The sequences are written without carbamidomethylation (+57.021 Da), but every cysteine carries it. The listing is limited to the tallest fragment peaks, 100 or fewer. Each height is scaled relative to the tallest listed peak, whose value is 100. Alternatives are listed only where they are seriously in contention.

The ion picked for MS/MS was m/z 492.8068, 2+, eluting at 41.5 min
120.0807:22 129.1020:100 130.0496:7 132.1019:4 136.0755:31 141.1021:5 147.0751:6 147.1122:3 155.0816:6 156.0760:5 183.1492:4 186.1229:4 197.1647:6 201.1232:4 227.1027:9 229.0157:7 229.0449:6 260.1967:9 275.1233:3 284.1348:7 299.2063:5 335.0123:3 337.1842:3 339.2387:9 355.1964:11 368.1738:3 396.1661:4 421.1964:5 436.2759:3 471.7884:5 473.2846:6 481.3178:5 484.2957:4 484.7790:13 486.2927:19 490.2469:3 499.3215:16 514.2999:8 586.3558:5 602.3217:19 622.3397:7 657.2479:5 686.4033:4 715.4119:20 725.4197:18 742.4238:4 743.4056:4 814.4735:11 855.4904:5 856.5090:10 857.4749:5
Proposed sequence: KGITVPEKL
Estimated probability: 99%
Could also be: -
Elemental formula: C45H81N11O13; Monoisotopic mass: 983.6015 Da; Backbone bonds with an ion: 6 of 8; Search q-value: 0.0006; Species: Homo sapiens; Measured neutral mass: 983.599 Da; Order not fixed by the main ion series: T4-V5, P6-E7
Peak labels:
132.1019	y1
186.1229	b2
260.1967	y2
299.2063	b3
481.3178	b5-H2O
484.2957	parent-NH3++
486.2927	y4
499.3215	b5
686.4033	y6
725.4197	b7
856.5090	y8

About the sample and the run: The specimen is from Homo sapiens. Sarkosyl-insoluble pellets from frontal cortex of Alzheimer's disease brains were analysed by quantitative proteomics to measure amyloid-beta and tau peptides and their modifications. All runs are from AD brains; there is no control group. Conditions of this sample: material: frontal cortex; clinical group: Alzheimer's disease. Enzyme used for proteolysis: Lys-N. These are HCD spectra acquired on Orbitrap Eclipse.